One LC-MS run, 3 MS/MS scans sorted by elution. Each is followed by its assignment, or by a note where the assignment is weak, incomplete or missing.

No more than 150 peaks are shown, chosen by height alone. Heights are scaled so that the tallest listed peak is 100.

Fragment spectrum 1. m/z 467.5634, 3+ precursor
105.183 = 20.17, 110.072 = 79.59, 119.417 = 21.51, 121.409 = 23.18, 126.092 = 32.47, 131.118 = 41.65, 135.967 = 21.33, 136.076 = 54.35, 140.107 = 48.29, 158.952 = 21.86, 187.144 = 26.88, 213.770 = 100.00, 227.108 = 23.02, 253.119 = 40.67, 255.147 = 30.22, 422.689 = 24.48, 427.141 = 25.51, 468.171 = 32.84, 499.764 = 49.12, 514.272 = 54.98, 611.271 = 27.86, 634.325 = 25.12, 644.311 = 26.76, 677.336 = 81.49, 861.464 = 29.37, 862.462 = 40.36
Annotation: [(514.272, "y5"), (677.336, "y6 +Y"), (861.464, "y7 +K[Propionyl]"), (499.764, "y8²⁺ +H"), (644.311, "y10²⁺ +C[Carbamidomethyl]E"), (255.147, "y2-NH3"), (427.141, "internal C[Carbamidomethyl]EH"), (110.072, "immonium H"), (136.076, "immonium Y")]
Match: LC[Carbamidomethyl]EHK[Propionyl]YGNAPR
Confidence in the match: good, 90%
Other contenders: none close
Mods: carbamidomethylation on C2 and propionylation on K5
Theoretical neutral mass: 1399.6667 Da
Error: +1.2 ppm
Species: Mus musculus
Residues whose order the peaks leave open: C2-E3, G7-R11

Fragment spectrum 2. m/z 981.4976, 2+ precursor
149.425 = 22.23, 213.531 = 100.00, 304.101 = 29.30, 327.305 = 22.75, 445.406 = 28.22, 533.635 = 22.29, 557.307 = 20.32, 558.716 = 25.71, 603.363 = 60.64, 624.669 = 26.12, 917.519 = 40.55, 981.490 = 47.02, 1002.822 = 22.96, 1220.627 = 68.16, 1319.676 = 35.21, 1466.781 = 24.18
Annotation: [(603.363, "y4"), (917.519, "y8"), (1220.627, "y11 +TSD"), (1319.676, "y12 +V")]
Match: GQESAGIVTSDGSAVPK[Propionyl]FR
Confidence in the match: speculative, 35%
Other contenders: none close

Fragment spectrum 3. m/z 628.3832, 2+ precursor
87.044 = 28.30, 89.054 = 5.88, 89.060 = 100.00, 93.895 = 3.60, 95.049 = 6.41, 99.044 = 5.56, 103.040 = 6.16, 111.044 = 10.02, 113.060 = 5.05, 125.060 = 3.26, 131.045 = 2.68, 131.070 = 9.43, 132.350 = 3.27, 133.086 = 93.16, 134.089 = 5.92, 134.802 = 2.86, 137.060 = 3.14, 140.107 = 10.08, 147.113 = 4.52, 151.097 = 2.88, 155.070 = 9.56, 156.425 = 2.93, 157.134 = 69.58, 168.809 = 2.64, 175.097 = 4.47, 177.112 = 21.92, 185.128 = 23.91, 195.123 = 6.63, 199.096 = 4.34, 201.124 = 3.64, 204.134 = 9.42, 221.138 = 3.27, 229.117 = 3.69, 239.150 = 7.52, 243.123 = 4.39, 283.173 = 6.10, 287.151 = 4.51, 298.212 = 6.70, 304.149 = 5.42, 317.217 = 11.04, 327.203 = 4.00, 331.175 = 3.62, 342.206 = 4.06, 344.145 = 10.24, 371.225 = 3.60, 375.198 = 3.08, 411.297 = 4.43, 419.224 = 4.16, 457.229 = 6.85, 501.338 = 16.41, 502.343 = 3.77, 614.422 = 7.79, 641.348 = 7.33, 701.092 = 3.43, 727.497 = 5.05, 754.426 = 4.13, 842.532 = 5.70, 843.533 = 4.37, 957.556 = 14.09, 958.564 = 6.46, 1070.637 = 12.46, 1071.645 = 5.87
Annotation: [(147.113, "y1 +K"), (204.134, "y2 +G"), (317.217, "y3 +L"), (501.338, "y4 +K[Propionyl]"), (614.422, "y5 +L"), (727.497, "y6 +L"), (842.532, "y7 +D"), (957.556, "y8 +D"), (1070.637, "y9 +L"), (185.128, "b2 +AI"), (298.212, "b3 +L"), (641.348, "b6 +DDL"), (754.426, "b7 +L"), (157.134, "a2"), (344.145, "internal LDD"), (411.297, "internal LLK[Propionyl]"), (457.229, "internal ILDD"), (502.343, "y4 isotope"), (843.533, "y7 isotope"), (958.564, "y8 isotope"), (1071.645, "y9 isotope")]
Match: AILDDLLK[Propionyl]LGK picked at isotope +1
Confidence in the match: good, 90%
Other contenders: none close
Mods: propionylation on K8
Theoretical neutral mass: 1253.7595 Da
Species: Mus musculus
Residues whose order the peaks leave open: A1-I2

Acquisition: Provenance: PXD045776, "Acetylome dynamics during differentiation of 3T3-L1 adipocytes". Source species: Mus musculus. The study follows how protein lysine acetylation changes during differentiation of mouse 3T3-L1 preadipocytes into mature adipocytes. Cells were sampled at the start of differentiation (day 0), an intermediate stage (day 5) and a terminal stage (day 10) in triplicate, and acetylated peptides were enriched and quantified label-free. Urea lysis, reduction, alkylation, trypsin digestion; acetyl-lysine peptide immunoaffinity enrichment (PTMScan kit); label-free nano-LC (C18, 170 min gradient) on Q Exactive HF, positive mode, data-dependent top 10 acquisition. Conditions of this sample: strain: 3T3-L1; material: differentiating adipocyte cells; extract: acetyl-lysine peptide immunoaffinity enrichment. Peptides were generated by digestion with trypsin. The instrument in this experiment was Q Exactive HF.